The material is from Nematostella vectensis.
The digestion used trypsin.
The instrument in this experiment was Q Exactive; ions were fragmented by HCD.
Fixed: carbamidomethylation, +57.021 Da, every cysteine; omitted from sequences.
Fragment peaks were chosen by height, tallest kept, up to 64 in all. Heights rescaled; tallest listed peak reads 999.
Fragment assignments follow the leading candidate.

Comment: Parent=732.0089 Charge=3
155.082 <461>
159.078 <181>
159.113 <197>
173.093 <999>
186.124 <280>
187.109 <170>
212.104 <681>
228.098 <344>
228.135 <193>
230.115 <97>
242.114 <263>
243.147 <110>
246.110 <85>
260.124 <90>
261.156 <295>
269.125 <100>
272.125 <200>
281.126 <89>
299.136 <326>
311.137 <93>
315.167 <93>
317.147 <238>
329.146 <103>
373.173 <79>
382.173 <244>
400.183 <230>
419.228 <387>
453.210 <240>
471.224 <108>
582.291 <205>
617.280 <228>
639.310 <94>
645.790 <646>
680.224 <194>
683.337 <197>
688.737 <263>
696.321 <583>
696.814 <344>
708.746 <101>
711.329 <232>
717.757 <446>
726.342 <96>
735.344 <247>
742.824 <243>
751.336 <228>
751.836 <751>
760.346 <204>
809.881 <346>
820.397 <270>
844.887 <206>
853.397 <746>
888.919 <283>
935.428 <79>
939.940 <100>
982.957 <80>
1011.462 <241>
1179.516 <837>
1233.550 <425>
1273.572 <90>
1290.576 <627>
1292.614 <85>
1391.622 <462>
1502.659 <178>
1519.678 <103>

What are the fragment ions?
155.082 (b2-18), 159.078 (int(TG)), 159.113 (int(SV-28)), 173.093 (b2), 187.109 (int(SV)), 212.104 (b3-18), 228.098 (int(TGS-18)), 228.135 (int(VQ)), 230.115 (b3), 242.114 (int(GPS)), 243.147 (y2-18), 246.110 (int(TGS)), 260.124 (int(STA)), 261.156 (y2), 299.136 (b4-18), 315.167 (int(SVQ)), 317.147 (b4), 400.183 (b5-18), 419.228 (y4), 471.224 (b6-18), 582.291 (y5), 617.280 (y11(2+)), 645.790 (y12(2+)), 683.337 (y6), 696.321 (y13(2+)), 726.342 (precursor-17(3+)), 751.336 (y14-18(2+)), 751.836 (y14-17(2+)), 760.346 (y14(2+)), 809.881 (y15(2+)), 820.397 (y7), 844.887 (y16-17(2+)), 853.397 (y16(2+)), 888.919 (y17(2+)), 935.428 (y8), 982.957 (y19(2+)), 1011.462 (y20(2+)), 1233.550 (y11), 1290.576 (y12), 1391.622 (y13), 1502.659 (y14-17), 1519.678 (y14)

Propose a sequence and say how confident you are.
ATGSTASVQTGPSNDHTYGTNK
How sure: high

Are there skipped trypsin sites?
None present.

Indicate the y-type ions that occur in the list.
y2, y4, y5, y6, y7, y8, y11, y12, y13, y14, y15, y16, y17, y19 and y20.

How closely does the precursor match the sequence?
By calculation the m/z is 732.0051, which means an error of +5.2 ppm.

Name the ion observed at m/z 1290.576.
Ion: y12. m/z: 1290.576. Corresponds to the last 12 residues (GPSNDHTYGTNK), charge 1+.